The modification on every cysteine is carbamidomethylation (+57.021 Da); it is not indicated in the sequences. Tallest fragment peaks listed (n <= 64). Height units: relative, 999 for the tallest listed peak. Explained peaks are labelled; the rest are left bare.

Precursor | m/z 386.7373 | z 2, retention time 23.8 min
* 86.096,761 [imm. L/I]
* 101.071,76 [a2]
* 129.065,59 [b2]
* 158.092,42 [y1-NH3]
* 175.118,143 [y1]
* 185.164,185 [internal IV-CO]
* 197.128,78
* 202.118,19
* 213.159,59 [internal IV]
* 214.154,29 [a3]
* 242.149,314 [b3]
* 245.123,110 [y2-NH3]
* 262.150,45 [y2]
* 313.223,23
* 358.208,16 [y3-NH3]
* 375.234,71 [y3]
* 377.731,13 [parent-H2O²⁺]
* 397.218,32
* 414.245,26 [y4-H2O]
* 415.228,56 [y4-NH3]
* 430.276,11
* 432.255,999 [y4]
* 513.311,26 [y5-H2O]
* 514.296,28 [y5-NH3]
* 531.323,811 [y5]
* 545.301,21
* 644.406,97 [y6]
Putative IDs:
1) GAIVGLSR - 0.99
Modified residues: none
Elemental formula: C33H61N11O10
Theoretical neutral mass: 771.4603 Da
Precursor mass error: -0.3 ppm
Explained intensity: 96%
Bond coverage: 6 of 7
Protein: Glycerol kinase (glpK, I7GG85)
Location: 383-390
Organism: Mycolicibacterium smegmatis
Measured neutral mass: 771.460 Da
Residues the ladder does not order: G1-A2

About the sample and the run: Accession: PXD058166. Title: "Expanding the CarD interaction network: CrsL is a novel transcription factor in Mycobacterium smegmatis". Sample organism: Mycolicibacterium smegmatis. The sample: material: cells; genotype: wild type (untagged); time: stationary phase (24 h); medium: Middlebrook 7H9 with 0.2% glycerol and 0.05% Tween 80; extract: anti-FLAG immunoprecipitation eluate. Enzymatic digestion was performed using trypsin. Instrument: Orbitrap Fusion Lumos; fragmentation: HCD.